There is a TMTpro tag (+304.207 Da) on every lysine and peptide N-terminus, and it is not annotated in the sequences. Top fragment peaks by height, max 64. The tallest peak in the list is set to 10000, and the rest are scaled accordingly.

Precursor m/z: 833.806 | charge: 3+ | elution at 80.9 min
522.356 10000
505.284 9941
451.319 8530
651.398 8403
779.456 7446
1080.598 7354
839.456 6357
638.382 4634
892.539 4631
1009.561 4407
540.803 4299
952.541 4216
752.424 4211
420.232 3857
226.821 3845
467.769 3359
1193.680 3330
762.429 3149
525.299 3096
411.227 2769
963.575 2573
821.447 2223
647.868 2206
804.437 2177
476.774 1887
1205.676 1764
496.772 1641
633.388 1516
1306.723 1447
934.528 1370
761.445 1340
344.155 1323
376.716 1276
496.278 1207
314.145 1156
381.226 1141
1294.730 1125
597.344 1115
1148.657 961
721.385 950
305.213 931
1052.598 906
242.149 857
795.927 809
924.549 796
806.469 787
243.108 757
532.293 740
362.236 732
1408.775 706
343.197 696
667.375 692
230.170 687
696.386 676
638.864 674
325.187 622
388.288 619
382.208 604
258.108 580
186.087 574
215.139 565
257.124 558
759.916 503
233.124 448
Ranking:
1. GYINSLGALTGGQALQQ[Deamidated]AK, probability 0.99
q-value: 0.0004; Stretches of unproven order: none
Peak labels: 186.087 (int(GQ)), 215.139 (int(LT)), 242.149 (int(LQ)), 243.108 (int(GGQ)), 257.124 (int(GQA)), 258.108 (int(QQ[Deamidated])), 305.213 (whole tag), 314.145 (int(GGQA)), 343.197 (int(GALT)), 344.155 (int(TGGQ)), 362.236 (b1), 451.319 (y1), 522.356 (y2), 525.299 (b2), 633.388 (y3-H2O), 638.382 (b3), 651.398 (y3), 752.424 (b4), 761.445 (y4-H2O), 762.429 (y4-NH3), 779.456 (y4), 821.447 (b5-H2O), 839.456 (b5), 892.539 (y5), 924.549 (a6), 934.528 (b6-H2O), 952.541 (b6), 963.575 (y6), 1009.561 (b7), 1052.598 (a8), 1080.598 (b8), 1148.657 (y8), 1193.680 (b9), 1205.676 (y9), 1294.730 (b10), 1306.723 (y10), 1408.775 (b12)

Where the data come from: The digestion used trypsin. MS used: Orbitrap Fusion Lumos.